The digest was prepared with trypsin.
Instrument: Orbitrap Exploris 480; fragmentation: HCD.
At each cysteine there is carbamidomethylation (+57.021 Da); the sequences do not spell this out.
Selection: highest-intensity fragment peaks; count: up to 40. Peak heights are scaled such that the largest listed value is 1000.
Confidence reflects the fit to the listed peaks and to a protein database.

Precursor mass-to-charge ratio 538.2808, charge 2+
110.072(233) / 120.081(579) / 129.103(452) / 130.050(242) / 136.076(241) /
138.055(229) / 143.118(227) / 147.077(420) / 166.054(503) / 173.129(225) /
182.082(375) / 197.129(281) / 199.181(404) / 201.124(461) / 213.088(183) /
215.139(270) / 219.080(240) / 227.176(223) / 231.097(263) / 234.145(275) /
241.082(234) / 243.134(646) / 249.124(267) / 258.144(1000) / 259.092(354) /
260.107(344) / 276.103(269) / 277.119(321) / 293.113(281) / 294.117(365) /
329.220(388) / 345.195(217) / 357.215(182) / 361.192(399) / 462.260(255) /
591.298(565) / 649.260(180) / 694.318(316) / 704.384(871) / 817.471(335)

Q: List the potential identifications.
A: EEILEEVSK
Confidence: near certain
Runners-up: none

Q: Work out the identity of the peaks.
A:
234.145  y2
462.260  y4
591.298  y5
704.384  y6
817.471  y7
259.092  b2
129.103  y1-H2O
241.082  b2-H2O
231.097  a2

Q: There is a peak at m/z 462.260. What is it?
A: m/z 462.260 corresponds to y4, i.e. the last 4 residues (EVSK), charge 1+.